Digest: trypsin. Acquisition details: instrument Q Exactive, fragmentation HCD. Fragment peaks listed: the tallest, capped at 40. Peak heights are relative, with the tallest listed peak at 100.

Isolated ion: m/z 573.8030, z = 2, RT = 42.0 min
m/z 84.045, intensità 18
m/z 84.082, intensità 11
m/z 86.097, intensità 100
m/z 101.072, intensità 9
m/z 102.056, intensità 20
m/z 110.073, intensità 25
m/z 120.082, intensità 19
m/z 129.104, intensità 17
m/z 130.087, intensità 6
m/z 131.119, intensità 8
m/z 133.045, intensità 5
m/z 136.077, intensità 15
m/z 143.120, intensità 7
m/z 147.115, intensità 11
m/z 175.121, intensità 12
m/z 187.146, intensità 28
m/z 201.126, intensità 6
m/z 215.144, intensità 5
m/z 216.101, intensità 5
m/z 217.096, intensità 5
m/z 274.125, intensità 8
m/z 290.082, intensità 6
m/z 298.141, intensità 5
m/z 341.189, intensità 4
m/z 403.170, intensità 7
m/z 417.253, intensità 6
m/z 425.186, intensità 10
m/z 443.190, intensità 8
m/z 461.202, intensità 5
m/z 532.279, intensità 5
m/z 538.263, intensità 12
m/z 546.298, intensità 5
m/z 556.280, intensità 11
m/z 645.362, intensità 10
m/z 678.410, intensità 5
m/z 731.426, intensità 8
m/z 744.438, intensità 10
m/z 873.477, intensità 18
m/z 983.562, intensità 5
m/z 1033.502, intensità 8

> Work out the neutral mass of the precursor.
1145.591 Da, found by subtracting 1.00728 from the m/z and multiplying the difference by 2.

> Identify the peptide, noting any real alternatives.
* IC[+57.0215]EVLDLER 99%

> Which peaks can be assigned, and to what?
84.05	immonium E-H2O
86.10	immonium L/I
102.06	immonium E
133.05	immonium C(cam)
175.12	y1
274.13	b2
403.17	b3
417.25	y3
532.28	y4
645.36	y5
744.44	y6
873.48	y7
1033.50	y8

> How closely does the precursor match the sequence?
Against the calculated m/z of 573.7948, the error is +14.3 ppm.